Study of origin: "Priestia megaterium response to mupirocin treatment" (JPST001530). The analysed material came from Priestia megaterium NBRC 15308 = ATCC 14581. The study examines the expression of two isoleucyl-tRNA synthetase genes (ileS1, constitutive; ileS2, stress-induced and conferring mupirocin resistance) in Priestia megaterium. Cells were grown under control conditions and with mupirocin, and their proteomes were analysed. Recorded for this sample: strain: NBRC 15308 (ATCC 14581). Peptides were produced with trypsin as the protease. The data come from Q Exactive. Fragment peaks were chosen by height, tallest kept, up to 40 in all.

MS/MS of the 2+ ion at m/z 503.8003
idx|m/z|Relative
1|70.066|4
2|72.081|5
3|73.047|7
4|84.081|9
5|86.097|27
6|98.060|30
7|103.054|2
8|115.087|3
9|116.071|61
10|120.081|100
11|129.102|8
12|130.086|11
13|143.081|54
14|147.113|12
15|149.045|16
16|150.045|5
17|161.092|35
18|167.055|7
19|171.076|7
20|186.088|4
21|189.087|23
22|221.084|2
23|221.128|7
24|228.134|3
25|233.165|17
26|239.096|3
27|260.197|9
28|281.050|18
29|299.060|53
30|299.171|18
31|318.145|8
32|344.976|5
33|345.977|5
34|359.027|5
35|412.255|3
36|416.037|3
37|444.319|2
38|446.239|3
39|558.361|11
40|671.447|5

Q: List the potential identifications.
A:
1. STFINAIIK, probability 0.99

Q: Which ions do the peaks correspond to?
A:
  147.11 y1
  260.20 y2
  444.32 y4
  558.36 y5
  671.45 y6
  189.09 b2
  129.10 y1-H2O
  130.09 y1-NH3
  171.08 b2-H2O
  318.15 b3-H2O
  161.09 a2
  186.09 internal-NA
  228.13 internal-IN
  299.17 internal-INA
  412.26 internal-INAI
  446.24 internal-FINA
  84.08 Imm-K-NH3
  86.10 Imm-L/I
  120.08 Imm-F

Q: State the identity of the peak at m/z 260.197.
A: The signal at m/z 260.197 corresponds to y2, namely the last 2 residues (IK), charge 1+.